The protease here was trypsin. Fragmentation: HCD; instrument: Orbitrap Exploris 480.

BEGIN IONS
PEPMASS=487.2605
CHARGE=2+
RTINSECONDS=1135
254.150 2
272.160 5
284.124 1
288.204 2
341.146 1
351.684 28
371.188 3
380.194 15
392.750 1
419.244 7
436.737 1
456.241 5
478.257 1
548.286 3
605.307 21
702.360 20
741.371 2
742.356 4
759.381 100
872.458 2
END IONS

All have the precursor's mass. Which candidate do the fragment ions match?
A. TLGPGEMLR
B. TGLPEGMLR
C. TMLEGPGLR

The answer is TLGPGEMLR, option A.

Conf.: 0.99
Ions assigned: 288.204 [y2 +LR] | 419.244 [y3 +M] | 548.286 [y4 +E] | 605.307 [y5 +G] | 702.360 [y6 +P] | 351.684 [y6(2+)] | 759.381 [y7 +G] | 380.194 [y7(2+)] | 872.458 [y8 +L] | 436.737 [y8(2+)] | 272.160 [b3 +TLG] | 741.371 [y7-H2O] | 742.356 [y7-NH3] | 371.188 [y7-H2O(2+)] | 254.150 [b3-H2O] | 478.257 [prec-H2O(2+)] | 284.124 [internal-PGE] | 341.146 [internal-GPGE]